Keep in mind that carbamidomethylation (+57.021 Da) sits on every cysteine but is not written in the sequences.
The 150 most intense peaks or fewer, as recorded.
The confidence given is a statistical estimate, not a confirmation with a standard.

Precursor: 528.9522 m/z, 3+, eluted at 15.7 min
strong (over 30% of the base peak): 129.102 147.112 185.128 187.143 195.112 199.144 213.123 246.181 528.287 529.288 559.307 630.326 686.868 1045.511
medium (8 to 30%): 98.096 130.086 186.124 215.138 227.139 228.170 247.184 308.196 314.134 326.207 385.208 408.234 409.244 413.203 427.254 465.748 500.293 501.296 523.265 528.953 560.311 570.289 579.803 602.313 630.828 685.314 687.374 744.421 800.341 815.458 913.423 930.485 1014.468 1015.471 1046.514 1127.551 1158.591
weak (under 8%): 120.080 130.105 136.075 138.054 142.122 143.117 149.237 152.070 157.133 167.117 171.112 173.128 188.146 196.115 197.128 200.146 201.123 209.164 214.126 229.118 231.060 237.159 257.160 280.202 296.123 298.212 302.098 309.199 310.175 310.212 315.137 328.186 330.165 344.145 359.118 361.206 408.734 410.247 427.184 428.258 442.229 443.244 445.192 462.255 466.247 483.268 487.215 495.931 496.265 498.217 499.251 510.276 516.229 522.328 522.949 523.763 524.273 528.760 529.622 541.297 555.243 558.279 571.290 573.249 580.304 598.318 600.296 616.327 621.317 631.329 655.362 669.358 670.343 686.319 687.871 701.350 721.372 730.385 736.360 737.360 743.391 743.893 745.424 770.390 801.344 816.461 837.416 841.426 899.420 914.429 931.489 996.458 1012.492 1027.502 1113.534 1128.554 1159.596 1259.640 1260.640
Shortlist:
  [Delta:H(2)C(2)]-VSITLDDAGKPTDVK 85%
Precursor error: -3.7 ppm
Matched intensity: 76%
Backbone bonds with an ion: 13 of 14
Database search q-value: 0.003
Precursor neutral mass: 1583.835 Da
Stretches of unproven order: G9-K10
Marked peaks: 246.181 y2, 185.128 a2, 213.123 b2, 559.307 y5, 195.112 b2-H2O, 129.102 y1-H2O, 630.326 y12^2+, 187.143 internal IT-CO, 529.288 p^3+ isotope, 147.112 y1, 1045.511 y10, 686.868 y13^2+, 409.244 b4-H2O, 528.953 p^3+, 308.196 b3-H2O, 630.828 y12^2+ isotope, 215.138 internal IT, 186.124 internal GK, 314.134 internal PTD, 427.254 b4, 687.374 y13^2+ isotope, 744.421 y7, 130.086 y1-NH3, 560.311 y5 isotope, 815.458 y8, 579.803 y11^2+, 930.485 y9, 413.203 internal PTDV, 1046.514 y10 isotope, 1158.591 y11, 98.096 a1, 523.265 y10^2+, 228.170 y2-H2O, 408.234 y8^2+, 247.184 y2 isotope, 326.207 b3, 465.748 y9^2+, 541.297 y5-H2O, 1259.640 y12, 522.328 b5-H2O, 445.192 internal TLDD, 197.128 internal IT-H2O, 330.165 internal TLD, 580.304 y11^2+ isotope, 344.145 internal LDD, 214.126 b2 isotope, 770.390 b7, 745.424 y7 isotope, 631.329 y12^2+ 2nd isotope, 173.128 internal SI-CO, 816.461 y8 isotope, 1159.596 y11 isotope, 687.871 y13^2+ 2nd isotope, 410.247 b4-H2O isotope, 529.622 p^3+ 2nd isotope, 196.115 b2-H2O isotope, 931.489 y9 isotope, 522.949 p-H2O^3+, 296.123 internal PTD-H2O, 361.206 y3, 442.229 internal KPTD, 523.763 y10^2+ isotope, 670.343 b13^2+, 257.160 internal AGK, 315.137 internal PTD isotope, 231.060 internal DD, 462.255 y4, 655.362 b6, 730.385 y14^2+, 621.317 y12-H2O^2+, 1260.640 y12 isotope, 359.118 internal DDAG, 201.123 internal SI, 721.372 y14-H2O^2+, 302.098 internal DDA, 428.258 b4 isotope, 188.146 internal IT-CO isotope, 309.199 b3-H2O isotope, 1027.502 y10-H2O, 408.734 y8^2+ isotope, 229.118 internal LD, 130.105 y1-H2O isotope, 466.247 y9^2+ isotope, 298.212 a3, 841.426 b8

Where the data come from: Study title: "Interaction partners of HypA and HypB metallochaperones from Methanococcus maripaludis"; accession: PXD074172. Material from Methanococcus maripaludis was analysed. Sample details: material: Strep-Tactin affinity-purified protein complexes. Enzyme used for proteolysis: trypsin. Acquisition instrument: Orbitrap Fusion Lumos.